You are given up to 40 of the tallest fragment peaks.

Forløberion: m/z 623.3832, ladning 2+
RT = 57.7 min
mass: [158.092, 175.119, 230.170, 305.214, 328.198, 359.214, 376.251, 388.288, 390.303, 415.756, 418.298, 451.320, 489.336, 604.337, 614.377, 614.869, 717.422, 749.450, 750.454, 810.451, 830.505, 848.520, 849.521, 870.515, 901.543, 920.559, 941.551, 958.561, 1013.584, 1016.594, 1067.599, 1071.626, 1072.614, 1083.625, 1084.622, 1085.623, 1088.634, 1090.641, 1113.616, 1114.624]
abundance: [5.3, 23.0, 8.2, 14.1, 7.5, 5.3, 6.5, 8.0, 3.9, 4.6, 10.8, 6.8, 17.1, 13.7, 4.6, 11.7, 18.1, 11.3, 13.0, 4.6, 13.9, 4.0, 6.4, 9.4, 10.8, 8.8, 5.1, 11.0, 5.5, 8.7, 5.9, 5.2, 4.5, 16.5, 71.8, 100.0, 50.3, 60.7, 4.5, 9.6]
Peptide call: [+304.2071]-ANNLLAGLR
Match probability: 0.99
Mods: a TMTpro tag on the N-terminus | Chemical formula: C48[13C]7H97N15[15N]2O15 | Calculated mass: 1244.7526 Da | Precursor mass error: -0.6 ppm | Taxon: Mus musculus | Measured neutral mass: 1244.752 Da | Stretches of unproven order: none
Marked peaks:
ion	m/z
y1-NH3	158.092
y1	175.119
cleaved tag	305.214
y3-NH3	328.198
b1	376.251
b3	604.337
precursor-H2O++	614.377
precursor-NH3++	614.869
b4	717.422
b5	830.505
y8	870.515
b6	901.543
b7	958.561

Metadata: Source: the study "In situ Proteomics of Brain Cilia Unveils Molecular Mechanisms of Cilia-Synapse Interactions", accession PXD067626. The sample material stems from Mus musculus. Recorded for this sample: extract: streptavidin-enriched biotinylated proteins; fraction: fraction 10. Peptides were produced with trypsin as the protease. Ion dissociation was performed by HCD.